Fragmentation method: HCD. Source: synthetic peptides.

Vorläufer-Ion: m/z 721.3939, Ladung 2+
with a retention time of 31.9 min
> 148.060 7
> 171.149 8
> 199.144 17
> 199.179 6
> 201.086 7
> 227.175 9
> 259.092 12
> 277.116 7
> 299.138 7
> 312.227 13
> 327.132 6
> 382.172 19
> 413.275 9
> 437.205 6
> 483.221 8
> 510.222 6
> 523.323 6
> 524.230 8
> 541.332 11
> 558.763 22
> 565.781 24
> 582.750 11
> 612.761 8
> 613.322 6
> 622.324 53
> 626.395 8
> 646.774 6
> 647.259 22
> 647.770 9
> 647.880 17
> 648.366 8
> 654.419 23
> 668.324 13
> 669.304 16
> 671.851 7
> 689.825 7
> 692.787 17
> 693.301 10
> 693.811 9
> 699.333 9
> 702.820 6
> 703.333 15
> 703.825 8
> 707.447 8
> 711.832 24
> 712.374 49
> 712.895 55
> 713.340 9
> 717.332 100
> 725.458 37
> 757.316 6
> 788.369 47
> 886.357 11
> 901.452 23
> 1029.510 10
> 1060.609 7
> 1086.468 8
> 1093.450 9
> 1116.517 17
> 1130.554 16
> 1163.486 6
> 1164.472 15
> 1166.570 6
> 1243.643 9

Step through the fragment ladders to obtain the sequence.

The precursor appears at m/z 721.3939 with charge 2+; its neutral mass is 1440.773 Da.

y ladder as read from the C-terminus, with water plus a proton (19.018) as the base:
y1 148.060: +129.042 = E
y3 382.172: +234.112 = tentatively A + Y, or F + S, or H + P, order unknown
y4 483.221: +101.049 = T
y6 717.332: +234.111 = tentatively A + Y, or F + S, or H + P, order unknown
y7 788.369: +71.037 = A
y8 901.452: +113.083 = L/I
y9 1029.510: +128.058 = Q
y10 1130.554: +101.044 = T
y11 1243.643: +113.089 = L/I
Gap between the last y ion and the whole peptide (MH+): 198.14 = a mass that would fit V + V

From the N-terminus, the b series, with one proton (1.007) as its origin:
b2 199.144: +198.137 = a mass that would fit V + V
b3 312.227: +113.083 = L/I
b4 413.275: +101.048 = T
b5 541.332: +128.057 = Q
b6 654.419: +113.087 = L/I
b7 725.458: +71.039 = A
b? 1060.609: +335.151 = unidentified residues
Interval from the last b ion to the full peptide (MH+ less H2O): 363.16 = unidentified residues

Partial sequence: (198.137 Da)LTQLA(234.111 Da)T(234.112 Da)E. Any L could be I.

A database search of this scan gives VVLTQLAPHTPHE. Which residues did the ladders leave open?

VV accounts for the 198.137 gap (calc. 198.137).
PH accounts for the 234.111 gap (calc. 234.112).
PH accounts for the 234.112 gap (calc. 234.112).
Calculated mass 1440.773 Da; observed 1440.773 Da.

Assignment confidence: 99%
Identified fragments:
ion	m/z
y1	148.060
a2	171.149
b2	199.144
b3	312.227
y3	382.172
b4	413.275
y4	483.221
b5-18	523.323
b5	541.332
y10(2+)	565.781
y11-18(2+)	613.322
y11(2+)	622.324
b6	654.419
y12(2+)	671.851
b7-18	707.447
y6	717.332
b7	725.458
y7	788.369
y8	901.452
y9	1029.510
b10	1060.609
y10	1130.554
y11	1243.643